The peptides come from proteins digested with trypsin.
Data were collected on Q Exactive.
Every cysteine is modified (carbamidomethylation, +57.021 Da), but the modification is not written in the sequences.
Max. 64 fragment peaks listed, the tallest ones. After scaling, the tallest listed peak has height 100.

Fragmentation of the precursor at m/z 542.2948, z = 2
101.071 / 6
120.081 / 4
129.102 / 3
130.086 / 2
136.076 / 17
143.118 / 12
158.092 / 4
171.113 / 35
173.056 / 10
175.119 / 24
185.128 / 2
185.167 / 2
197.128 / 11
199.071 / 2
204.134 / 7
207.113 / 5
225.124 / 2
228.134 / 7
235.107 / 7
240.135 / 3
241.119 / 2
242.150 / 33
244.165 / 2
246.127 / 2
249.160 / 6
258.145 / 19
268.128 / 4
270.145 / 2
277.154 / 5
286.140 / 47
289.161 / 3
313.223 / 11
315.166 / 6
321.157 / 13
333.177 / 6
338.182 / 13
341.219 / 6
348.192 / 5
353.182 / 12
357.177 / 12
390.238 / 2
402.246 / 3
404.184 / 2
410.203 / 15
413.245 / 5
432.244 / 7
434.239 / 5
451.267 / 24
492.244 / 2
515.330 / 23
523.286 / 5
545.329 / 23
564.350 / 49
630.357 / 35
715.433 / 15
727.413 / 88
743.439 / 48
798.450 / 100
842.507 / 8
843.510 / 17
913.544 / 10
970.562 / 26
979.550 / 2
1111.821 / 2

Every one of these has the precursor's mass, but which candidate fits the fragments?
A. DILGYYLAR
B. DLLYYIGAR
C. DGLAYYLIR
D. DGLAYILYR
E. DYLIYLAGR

D
Ion types: b and y; matched: 1 for A, 1 for B, 7 for C, 9 for D and 1 for E.

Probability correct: 0.99
Peak assignments: 175.119 = y1, 338.182 = y2, 451.267 = y3, 564.350 = y4, 727.413 = y5, 798.450 = y6, 173.056 = b2, 286.140 = b3, 357.177 = b4, 158.092 = y1-NH3, 321.157 = y2-NH3, 434.239 = y3-NH3, 268.128 = b3-H2O, 258.145 = a3, 185.128 = internal-LA, 207.113 = internal-AY-CO, 235.107 = internal-AY, 249.160 = internal-YI-CO, 277.154 = internal-YI, 348.192 = internal-LAY, 390.238 = internal-YIL, 136.076 = imm. Y
Likely interfering peptide: IGAVLDLLNR (2+), giving 171.113 = b2, 242.150 = b3, 289.161 = y2, 341.219 = b4, 402.246 = y3, 515.330 = y4, 630.357 = y5, 743.439 = y6, 842.507 = y7, 913.544 = y8, 970.562 = y9